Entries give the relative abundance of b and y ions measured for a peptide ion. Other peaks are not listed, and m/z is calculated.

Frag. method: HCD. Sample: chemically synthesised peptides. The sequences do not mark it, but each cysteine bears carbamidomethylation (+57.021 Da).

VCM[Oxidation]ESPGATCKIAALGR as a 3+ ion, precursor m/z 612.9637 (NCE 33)
    (175.119 7) y1
    (232.140 8) y2
    (260.106 24) b2
    (345.224 7) y3
    (364.742 3) y7 2+
    (407.142 3) b3
    (416.262 15) y4
    (444.758 4) y8 2+
    (487.299 45) y5
    (495.282 6) y9 2+
    (530.800 5) y10 2+
    (536.184 1) b4
    (559.311 9) y11 2+
    (600.383 40) y6
    (607.837 100) y12 2+
    (623.216 2) b5
    (651.353 40) y13 2+
    (715.875 21) y14 2+
    (728.478 16) y7
    (789.392 16) y15 2+
    (869.408 4) y16 2+
    (888.508 14) y8
    (989.556 13) y9
    (1060.593 4) y10
    (1117.615 7) y11
    (1214.667 20) y12
    (1301.699 4) y13

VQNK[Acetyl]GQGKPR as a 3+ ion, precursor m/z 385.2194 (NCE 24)
    (228.134 15) b2
    (272.172 19) y2
    (285.156 7) b5 2+
    (321.688 7) y6 2+
    (406.741 13) y7 2+
    (457.288 11) y4
    (463.762 100) y8 2+
    (527.791 41) y9 2+
    (642.368 19) y6

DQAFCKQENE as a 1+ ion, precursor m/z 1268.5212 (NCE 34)
    (244.093 49) b2
    (262.103 3) y2
    (315.130 100) b3
    (462.198 38) b4
    (519.205 6) y4
    (622.229 17) b5
    (647.299 48) y5
    (750.324 10) b6
    (807.330 31) y6
    (878.383 57) b7
    (954.399 14) y7
    (1007.425 29) b8
    (1025.436 9) y8
    (1121.468 9) b9
    (1153.494 4) y9

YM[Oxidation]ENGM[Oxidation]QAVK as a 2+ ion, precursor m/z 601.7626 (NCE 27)
    (147.113 24) y1
    (246.181 11) y2
    (311.106 51) b2
    (317.218 8) y3
    (440.149 13) b3
    (445.277 6) y4
    (520.231 31) y9 2+
    (554.192 4) b4
    (592.312 3) y5
    (649.334 21) y6
    (758.248 2) b6
    (763.377 30) y7
    (886.307 3) b7
    (892.419 100) y8
    (957.344 4) b8
    (1039.455 8) y9
    (1056.412 6) b9

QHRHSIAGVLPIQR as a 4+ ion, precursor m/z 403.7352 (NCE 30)
    (175.119 14) y1
    (257.161 30) y4 2+
    (303.178 24) y2
    (323.662 9) b5 2+
    (367.209 2) b10 3+
    (380.204 5) b6 2+
    (415.723 6) b7 2+
    (416.262 28) y3
    (444.233 49) b8 2+
    (493.768 19) b9 2+
    (495.292 2) y13 3+
    (513.314 100) y4
    (550.310 3) b10 2+
    (559.285 2) b4
    (646.317 2) b5
    (759.401 2) b6
    (887.459 15) b8
    (986.528 3) b9

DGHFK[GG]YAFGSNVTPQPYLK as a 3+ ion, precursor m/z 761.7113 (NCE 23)
    (147.113 8) y1
    (260.197 3) y2
    (310.115 6) b3
    (373.216 8) y6 2+
    (423.740 7) y7 2+
    (457.183 4) b4
    (467.214 5) b7 2+
    (520.313 21) y4
    (540.749 9) b8 2+
    (569.259 7) b9 2+
    (573.811 3) y10 2+
    (612.775 10) b10 2+
    (669.797 29) b11 2+
    (675.856 5) y12 2+
    (699.321 8) b5
    (719.331 45) b12 2+
    (745.424 96) y6
    (769.855 39) b13 2+
    (846.472 100) y7
    (862.384 7) b6
    (882.410 7) b15 2+
    (913.975 5) y15 2+
    (933.421 14) b7
    (945.540 22) y8
    (987.510 4) y16 2+
    (1059.583 11) y9
    (1069.010 4) b18 2+
    (1080.490 10) b8
    (1137.511 8) b9
    (1146.615 6) y10
    (1203.637 12) y11
    (1224.543 5) b10
    (1350.705 3) y12
    (1538.702 3) b13

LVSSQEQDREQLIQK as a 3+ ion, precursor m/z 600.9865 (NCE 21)
    (213.160 20) b2
    (300.192 1) b3
    (643.839 2) y10 2+
    (707.868 2) y11 2+
    (751.384 5) y12 2+
    (794.900 100) y13 2+
    (844.434 6) y14 2+

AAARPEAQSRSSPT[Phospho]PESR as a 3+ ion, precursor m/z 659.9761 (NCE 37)
    (143.081 12) b2
    (175.119 25) y1
    (214.119 4) b3
    (262.151 82) y2
    (370.220 19) b4
    (488.246 100) y4
    (519.776 18) b10 2+
    (596.315 17) b6
    (606.808 21) b12 2+
    (795.411 16) b8

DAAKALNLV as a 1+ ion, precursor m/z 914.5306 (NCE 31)
    (187.071 20) b2
    (231.170 2) y2
    (258.108 18) b3
    (386.203 33) b4
    (457.241 100) b5
    (570.325 82) b6
    (657.429 18) y6
    (684.367 29) b7
    (728.466 7) y7
    (797.452 29) b8
    (799.504 4) y8

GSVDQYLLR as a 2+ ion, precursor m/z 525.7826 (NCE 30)
    (145.061 8) b2
    (175.119 12) y1
    (244.129 3) b3
    (288.203 19) y2
    (359.156 6) b4
    (401.287 21) y3
    (404.222 1) y6 2+
    (453.756 4) y7 2+
    (487.215 1) b5
    (564.350 44) y4
    (692.409 38) y5
    (807.436 100) y6
    (906.504 13) y7

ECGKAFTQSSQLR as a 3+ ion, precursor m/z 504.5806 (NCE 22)
    (288.203 9) y2
    (290.081 9) b2
    (295.666 9) y5 2+
    (359.696 9) y6 2+
    (410.220 9) y7 2+
    (416.262 9) y3
    (503.294 36) y4
    (590.326 100) y5
    (611.831 55) y11 2+
    (691.846 9) y12 2+
    (718.384 18) y6

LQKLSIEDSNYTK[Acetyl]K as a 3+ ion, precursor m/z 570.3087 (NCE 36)
    (147.113 19) y1
    (242.150 36) b2
    (291.168 5) y4 2+
    (317.218 100) y2
    (370.245 19) b3
    (418.266 85) y3
    (464.261 6) b8 2+
    (483.329 18) b4
    (570.283 4) y9 2+
    (570.361 25) b5
    (581.329 72) y4
    (683.445 11) b6
    (695.372 38) y5
    (734.388 8) y12 2+
    (782.404 35) y6
    (812.488 5) b7
    (897.431 46) y7
    (927.515 5) b8
    (1026.474 24) y8
    (1139.558 6) y9
    (1226.590 17) y10
    (1339.674 6) y11

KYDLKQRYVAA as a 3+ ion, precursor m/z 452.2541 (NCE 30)
    (161.092 100) y2
    (260.160 6) y3
    (292.166 9) b2
    (407.193 96) b3
    (418.243 28) y7 2+
    (466.769 17) b7 2+
    (474.785 72) y8 2+
    (520.277 45) b4
    (532.298 32) y9 2+
    (548.301 42) b8 2+
    (579.325 28) y5
    (597.835 98) b9 2+
    (613.830 79) y10 2+
    (633.354 91) b10 2+
    (707.383 91) y6
    (835.478 13) y7